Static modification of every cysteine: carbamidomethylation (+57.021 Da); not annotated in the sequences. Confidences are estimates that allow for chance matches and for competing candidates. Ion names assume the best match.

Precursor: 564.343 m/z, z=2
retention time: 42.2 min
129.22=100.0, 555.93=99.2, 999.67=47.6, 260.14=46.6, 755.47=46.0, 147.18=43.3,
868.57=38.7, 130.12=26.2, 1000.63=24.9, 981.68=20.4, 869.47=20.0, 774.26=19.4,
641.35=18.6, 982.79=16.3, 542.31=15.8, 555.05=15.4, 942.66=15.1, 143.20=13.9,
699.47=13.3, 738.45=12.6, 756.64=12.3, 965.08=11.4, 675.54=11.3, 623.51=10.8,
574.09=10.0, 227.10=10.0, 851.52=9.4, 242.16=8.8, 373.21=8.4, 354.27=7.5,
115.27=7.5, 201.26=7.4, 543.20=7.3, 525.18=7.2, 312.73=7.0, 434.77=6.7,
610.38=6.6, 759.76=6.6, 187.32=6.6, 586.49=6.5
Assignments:
* 147.18 = y(1)
* 260.14 = y(2)
* 373.21 = y(3)
* 586.49 = y(5)
* 699.47 = y(6)
* 942.66 = y(9)
* 999.67 = y(10)
* 542.31 = b(6)
* 641.35 = b(7)
* 755.47 = b(8)
* 868.57 = b(9)
* 981.68 = b(10)
* 129.22 = y(1)-H2O
* 242.16 = y(2)-H2O
* 525.18 = b(6)-NH3
* 623.51 = b(7)-H2O
* 738.45 = b(8)-NH3
* 851.52 = b(9)-NH3
* 543.20 = b(6) iso1
* 756.64 = b(8) iso1
* 869.47 = b(9) iso1
* 982.79 = b(10) iso1
* 1000.63 = y(10) iso1
What it could be:
1) KGGGEIVNLLK (confidence 0.99)
Chemical formula: C50H90N14O15
Calculated monoisotopic mass: 1126.6710 Da
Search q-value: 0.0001
From protein: Malate dehydrogenase (mdh, A9W386)
Location: 217-227
Residues the ladder does not order: G3-E5

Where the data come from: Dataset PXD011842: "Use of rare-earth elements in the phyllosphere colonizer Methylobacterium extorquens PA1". This sample is of Methylorubrum extorquens PA1 origin. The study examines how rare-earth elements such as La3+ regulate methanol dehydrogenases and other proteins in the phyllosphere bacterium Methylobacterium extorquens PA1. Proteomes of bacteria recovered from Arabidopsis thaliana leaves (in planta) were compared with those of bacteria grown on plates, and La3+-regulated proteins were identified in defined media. Sample details: strain: PA1; material: bacterial cells. The digesting enzyme was trypsin. Peptides were fragmented with HCD and the spectra were recorded on Orbitrap Fusion. Expect fragment mass errors of up to 0.5 m/z.